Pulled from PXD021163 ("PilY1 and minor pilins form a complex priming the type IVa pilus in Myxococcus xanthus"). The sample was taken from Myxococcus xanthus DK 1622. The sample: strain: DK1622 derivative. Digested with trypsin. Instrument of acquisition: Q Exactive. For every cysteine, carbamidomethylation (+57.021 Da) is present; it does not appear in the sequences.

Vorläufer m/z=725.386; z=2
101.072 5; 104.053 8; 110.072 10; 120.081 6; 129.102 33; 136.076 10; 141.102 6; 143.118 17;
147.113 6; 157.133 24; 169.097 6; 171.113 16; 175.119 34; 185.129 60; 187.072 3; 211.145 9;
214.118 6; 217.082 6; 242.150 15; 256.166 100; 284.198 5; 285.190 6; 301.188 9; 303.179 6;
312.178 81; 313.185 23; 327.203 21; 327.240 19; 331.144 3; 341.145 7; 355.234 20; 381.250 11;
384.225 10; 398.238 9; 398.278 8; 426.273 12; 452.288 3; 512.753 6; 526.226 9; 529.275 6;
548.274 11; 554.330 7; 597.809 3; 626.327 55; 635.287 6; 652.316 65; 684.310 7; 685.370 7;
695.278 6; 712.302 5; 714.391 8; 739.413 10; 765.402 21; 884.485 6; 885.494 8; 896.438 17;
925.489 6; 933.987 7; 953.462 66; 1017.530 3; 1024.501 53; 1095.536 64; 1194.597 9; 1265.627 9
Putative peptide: ALAVAAGMLPQDHR [99%]
Elemental formula: C62H104N20O18S; Calculated monoisotopic mass: 1448.7558 Da; Intensity explained: 73%; Backbone bonds with an ion: 10 of 13; Protein match: GTP cyclohydrolase II (MXAN_0122, Q1DG18); Protein positions: 100-113; Neutral mass: 1448.757 Da; Order taken from the database: A1-L2, P10-D12
Matched peaks:
- 175.119: y1
- 312.178: y2
- 652.316: y5
- 765.402: y6
- 896.438: y7
- 953.462: y8
- 1024.501: y9
- 512.753: y9++
- 1095.536: y10
- 548.274: y10++
- 1194.597: y11
- 597.809: y11++
- 185.129: b2
- 256.166: b3
- 355.234: b4
- 426.273: b5
- 554.330: b7
- 685.370: b8
- 635.287: y5-NH3
- 157.133: a2
- 327.240: a4
- 398.278: a5
- 143.118: internal AV-CO
- 171.113: internal AV
- 211.145: internal LP
- 242.150: internal AVA
- 284.198: internal LAV
- 313.185: internal AVAA
- 331.144: internal AAGM
- 341.145: internal PQD
- 101.072: immonium Q
- 104.053: immonium M
- 110.072: immonium H